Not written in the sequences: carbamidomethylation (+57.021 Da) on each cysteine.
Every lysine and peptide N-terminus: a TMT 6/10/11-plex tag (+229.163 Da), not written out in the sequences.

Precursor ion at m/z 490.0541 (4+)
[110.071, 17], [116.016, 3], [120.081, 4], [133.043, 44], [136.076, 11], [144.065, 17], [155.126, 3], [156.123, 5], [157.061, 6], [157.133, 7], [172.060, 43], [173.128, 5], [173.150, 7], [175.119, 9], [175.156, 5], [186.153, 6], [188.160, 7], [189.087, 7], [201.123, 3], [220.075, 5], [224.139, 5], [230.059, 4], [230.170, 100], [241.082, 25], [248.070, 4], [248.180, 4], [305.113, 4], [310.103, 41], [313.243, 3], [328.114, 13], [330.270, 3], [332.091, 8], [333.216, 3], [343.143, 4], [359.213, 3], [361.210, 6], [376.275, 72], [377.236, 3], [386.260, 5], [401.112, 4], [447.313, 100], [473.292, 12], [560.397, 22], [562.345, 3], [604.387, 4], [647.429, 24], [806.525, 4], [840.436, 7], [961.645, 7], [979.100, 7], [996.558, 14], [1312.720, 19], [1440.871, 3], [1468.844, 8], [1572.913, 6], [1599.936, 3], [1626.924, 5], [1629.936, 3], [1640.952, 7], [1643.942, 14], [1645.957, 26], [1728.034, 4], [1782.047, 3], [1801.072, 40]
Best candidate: MKYDKDIK, 90%
Molecular formula: C78[13C]16H157N15[15N]4O22S; Theoretical neutral mass: 1956.1889 Da; Precursor mass error: -0.8 ppm; Explained intensity: 26%; Bond coverage: 5 of 7; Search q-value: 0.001; Protein match: Translocation protein SEC62 (SEC62, Q99442); Location: 100-107
Fragment ions:
[110.071, 17] (?), [116.016, 3] (?), [120.081, 4] (?), [133.043, 44] (?), [136.076, 11] (Imm-Y), [144.065, 17] (?), [155.126, 3] (?), [156.123, 5] (?), [157.061, 6] (?), [157.133, 7] (?), [172.060, 43] (?), [173.128, 5] (?), [173.150, 7] (?), [175.119, 9] (?), [175.156, 5] (?), [186.153, 6] (?), [188.160, 7] (?), [189.087, 7] (?), [201.123, 3] (?), [220.075, 5] (?), [224.139, 5] (?), [230.059, 4] (?), [230.170, 100] (whole tag), [241.082, 25] (?), [248.070, 4] (?), [248.180, 4] (?), [305.113, 4] (?), [310.103, 41] (?), [313.243, 3] (?), [328.114, 13] (?), [330.270, 3] (?), [332.091, 8] (?), [333.216, 3] (a1), [343.143, 4] (?), [359.213, 3] (?), [361.210, 6] (b1), [376.275, 72] (y1), [377.236, 3] (?), [386.260, 5] (?), [401.112, 4] (?), [447.313, 100] (?), [473.292, 12] (?), [560.397, 22] (?), [562.345, 3] (?), [604.387, 4] (y3), [647.429, 24] (?), [806.525, 4] (?), [840.436, 7] (?), [961.645, 7] (y4), [979.100, 7] (p++), [996.558, 14] (b4), [1312.720, 19] (?), [1440.871, 3] (?), [1468.844, 8] (b6), [1572.913, 6] (?), [1599.936, 3] (?), [1626.924, 5] (?), [1629.936, 3] (?), [1640.952, 7] (?), [1643.942, 14] (?), [1645.957, 26] (?), [1728.034, 4] (?), [1782.047, 3] (?), [1801.072, 40] (?)

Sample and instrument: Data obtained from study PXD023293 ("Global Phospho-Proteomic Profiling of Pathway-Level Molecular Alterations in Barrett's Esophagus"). The material is from Homo sapiens. Experimental condition: material: esophageal biopsy; multiplexed: Barrett's esophagus, paired adjacent normal and non-Barrett's control biopsies. The sample was digested using trypsin. Source instrument: Q Exactive HF-X. The software merged each recognised isotope cluster into one peak at charge 1.